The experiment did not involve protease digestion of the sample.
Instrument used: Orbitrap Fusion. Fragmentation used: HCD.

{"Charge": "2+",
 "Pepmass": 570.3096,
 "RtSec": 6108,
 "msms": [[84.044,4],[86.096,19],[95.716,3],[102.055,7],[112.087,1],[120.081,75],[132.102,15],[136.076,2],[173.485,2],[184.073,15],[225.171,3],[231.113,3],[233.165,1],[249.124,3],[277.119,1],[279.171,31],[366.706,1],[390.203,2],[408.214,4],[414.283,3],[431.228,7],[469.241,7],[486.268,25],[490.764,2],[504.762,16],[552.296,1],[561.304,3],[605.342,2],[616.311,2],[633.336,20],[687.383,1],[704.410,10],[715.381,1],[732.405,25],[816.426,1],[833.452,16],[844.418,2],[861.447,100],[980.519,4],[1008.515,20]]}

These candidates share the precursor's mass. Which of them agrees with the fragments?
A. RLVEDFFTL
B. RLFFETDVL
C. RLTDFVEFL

C.

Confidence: 99%
Ions assigned: 84.044 -> Imm-E-H2O; 86.096 -> Imm-L/I; 102.055 -> Imm-E; 112.087 -> Imm-R-NH3; 120.081 -> Imm-F; 132.102 -> y1; 249.124 -> internal EF-CO; 277.119 -> internal EF; 279.171 -> y2; 366.706 -> b6++; 390.203 -> y3-H2O; 408.214 -> y3; 431.228 -> b7++; 469.241 -> b4-NH3; 486.268 -> b4; 504.762 -> b8++; 561.304 -> prec-H2O++; 605.342 -> a5; 616.311 -> b5-NH3; 633.336 -> b5; 704.410 -> a6; 715.381 -> b6-NH3; 732.405 -> b6; 833.452 -> a7; 844.418 -> b7-NH3; 861.447 -> b7; 980.519 -> a8; 1008.515 -> b8